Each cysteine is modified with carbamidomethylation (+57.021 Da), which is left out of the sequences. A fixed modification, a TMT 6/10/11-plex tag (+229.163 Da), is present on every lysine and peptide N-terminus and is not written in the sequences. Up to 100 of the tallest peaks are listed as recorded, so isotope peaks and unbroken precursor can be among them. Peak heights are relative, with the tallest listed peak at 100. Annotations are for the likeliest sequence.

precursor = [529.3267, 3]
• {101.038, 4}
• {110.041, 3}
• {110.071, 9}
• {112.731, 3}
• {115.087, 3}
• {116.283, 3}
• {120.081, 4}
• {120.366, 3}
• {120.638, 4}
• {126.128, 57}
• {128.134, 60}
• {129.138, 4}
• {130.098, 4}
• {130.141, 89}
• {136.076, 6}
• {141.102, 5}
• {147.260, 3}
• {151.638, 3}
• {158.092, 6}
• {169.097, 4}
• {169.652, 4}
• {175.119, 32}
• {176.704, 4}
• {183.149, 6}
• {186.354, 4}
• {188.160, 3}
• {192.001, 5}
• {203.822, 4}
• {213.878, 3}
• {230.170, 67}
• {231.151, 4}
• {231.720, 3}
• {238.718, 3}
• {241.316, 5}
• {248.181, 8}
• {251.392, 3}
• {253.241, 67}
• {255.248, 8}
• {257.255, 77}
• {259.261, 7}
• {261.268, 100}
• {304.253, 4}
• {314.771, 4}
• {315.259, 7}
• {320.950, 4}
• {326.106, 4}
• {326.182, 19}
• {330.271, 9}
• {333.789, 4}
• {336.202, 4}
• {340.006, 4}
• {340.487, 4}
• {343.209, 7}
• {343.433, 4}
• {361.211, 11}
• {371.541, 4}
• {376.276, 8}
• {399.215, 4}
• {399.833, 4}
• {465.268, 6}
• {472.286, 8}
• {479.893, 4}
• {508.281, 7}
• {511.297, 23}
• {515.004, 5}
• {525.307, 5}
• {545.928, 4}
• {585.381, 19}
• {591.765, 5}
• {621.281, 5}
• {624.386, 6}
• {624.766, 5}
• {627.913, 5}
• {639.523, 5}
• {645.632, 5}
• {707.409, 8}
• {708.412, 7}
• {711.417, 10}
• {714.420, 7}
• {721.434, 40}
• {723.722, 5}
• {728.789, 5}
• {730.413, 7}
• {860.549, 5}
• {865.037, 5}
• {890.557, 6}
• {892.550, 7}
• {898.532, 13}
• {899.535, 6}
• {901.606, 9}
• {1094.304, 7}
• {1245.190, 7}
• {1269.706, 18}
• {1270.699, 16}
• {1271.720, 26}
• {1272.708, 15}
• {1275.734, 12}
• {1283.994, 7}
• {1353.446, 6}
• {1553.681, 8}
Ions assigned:
ion	m/z
y(1)+	175.119
y(3)+	343.209
y(5)+	511.297
y(6)+	624.386
y(7)+	721.434
b(1)+	361.211
b(2)+	508.281
y(1)-NH3+	158.092
y(3)-NH3+	326.182
F immonium	120.081
intact tag	230.170
tag reporter	126.128
tag reporter	128.134
tag reporter	129.138
tag reporter	130.141
Top hit: MFKPIPAPAR
Reliability: 99%
Mods: only the fixed ones | Chemical formula: C69[13C]8H126N16[15N]2O15S | Calculated monoisotopic mass: 1584.9580 Da | Mass error: +0.2 ppm | Explained intensity: 36% | Bond coverage: 7 of 9 | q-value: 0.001 | Precursor neutral mass: 1584.958 Da | Residues the ladder does not order: P6-A7, P8-A9

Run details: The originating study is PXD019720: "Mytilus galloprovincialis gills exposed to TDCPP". The sample comes from Mytilus galloprovincialis. Sample details: run type: fraction series; material: gills; mixed conditions: control, solvent control (acetone) and TDCPP 10 µg/L at 7 and 28 days; extract: high pH reversed-phase peptide fraction; fraction: fraction 8. Enzymatic digestion was performed using trypsin. Tandem mass spectra were obtained on LTQ Orbitrap Elite.